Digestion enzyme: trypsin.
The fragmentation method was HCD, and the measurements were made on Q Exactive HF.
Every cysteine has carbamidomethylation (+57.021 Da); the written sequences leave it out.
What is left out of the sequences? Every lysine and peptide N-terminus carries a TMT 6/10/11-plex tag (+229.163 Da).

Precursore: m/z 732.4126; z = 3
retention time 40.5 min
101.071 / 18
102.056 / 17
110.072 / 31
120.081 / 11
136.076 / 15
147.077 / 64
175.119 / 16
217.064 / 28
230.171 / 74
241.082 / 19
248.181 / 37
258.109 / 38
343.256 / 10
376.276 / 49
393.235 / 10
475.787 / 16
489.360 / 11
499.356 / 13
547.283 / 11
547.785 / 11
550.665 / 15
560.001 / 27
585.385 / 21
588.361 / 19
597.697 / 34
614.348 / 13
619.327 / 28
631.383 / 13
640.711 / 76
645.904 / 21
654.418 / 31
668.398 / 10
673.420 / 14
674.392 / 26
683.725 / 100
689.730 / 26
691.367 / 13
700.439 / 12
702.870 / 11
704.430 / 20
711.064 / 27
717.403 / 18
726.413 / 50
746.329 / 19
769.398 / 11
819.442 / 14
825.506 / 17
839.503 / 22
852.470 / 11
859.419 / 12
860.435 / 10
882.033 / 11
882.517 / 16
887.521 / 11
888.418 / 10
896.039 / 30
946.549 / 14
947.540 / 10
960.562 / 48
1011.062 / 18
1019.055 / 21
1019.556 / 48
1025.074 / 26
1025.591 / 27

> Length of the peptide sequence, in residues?
Number of residues: 15.

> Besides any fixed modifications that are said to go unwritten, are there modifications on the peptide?
The answer is no.

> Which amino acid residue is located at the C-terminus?
Glutamine (Q)

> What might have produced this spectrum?
LRPPGAEKPSWLEEQ
Probability correct: 0.99

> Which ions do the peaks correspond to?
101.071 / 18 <imm. Q>
102.056 / 17 <imm. E>
110.072 / 31 <unknown>
120.081 / 11 <unknown>
136.076 / 15 <unknown>
147.077 / 64 <y1>
175.119 / 16 <unknown>
217.064 / 28 <unknown>
230.171 / 74 <intact tag>
241.082 / 19 <unknown>
248.181 / 37 <unknown>
258.109 / 38 <y2-H2O>
343.256 / 10 <b1>
376.276 / 49 <unknown>
393.235 / 10 <unknown>
475.787 / 16 <b7²⁺>
489.360 / 11 <unknown>
499.356 / 13 <b2>
547.283 / 11 <unknown>
547.785 / 11 <unknown>
550.665 / 15 <unknown>
560.001 / 27 <unknown>
585.385 / 21 <unknown>
588.361 / 19 <unknown>
597.697 / 34 <unknown>
614.348 / 13 <unknown>
619.327 / 28 <unknown>
631.383 / 13 <unknown>
640.711 / 76 <unknown>
645.904 / 21 <b8-NH3²⁺>
654.418 / 31 <b8²⁺>
668.398 / 10 <unknown>
673.420 / 14 <unknown>
674.392 / 26 <unknown>
683.725 / 100 <unknown>
689.730 / 26 <unknown>
691.367 / 13 <unknown>
700.439 / 12 <unknown>
702.870 / 11 <unknown>
704.430 / 20 <unknown>
711.064 / 27 <unknown>
717.403 / 18 <unknown>
726.413 / 50 <parent-H2O³⁺>
746.329 / 19 <unknown>
769.398 / 11 <unknown>
819.442 / 14 <unknown>
825.506 / 17 <unknown>
839.503 / 22 <b11²⁺>
852.470 / 11 <unknown>
859.419 / 12 <unknown>
860.435 / 10 <unknown>
882.033 / 11 <unknown>
882.517 / 16 <unknown>
887.521 / 11 <b12-NH3²⁺>
888.418 / 10 <y7>
896.039 / 30 <b12²⁺>
946.549 / 14 <unknown>
947.540 / 10 <unknown>
960.562 / 48 <b13²⁺>
1011.062 / 18 <unknown>
1019.055 / 21 <unknown>
1019.556 / 48 <unknown>
1025.074 / 26 <b14²⁺>
1025.591 / 27 <unknown>

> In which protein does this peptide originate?
Arfaptin-2 (Arfip2, Q6AY65), residues 327 to 341.

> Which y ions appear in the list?
y1 and y7.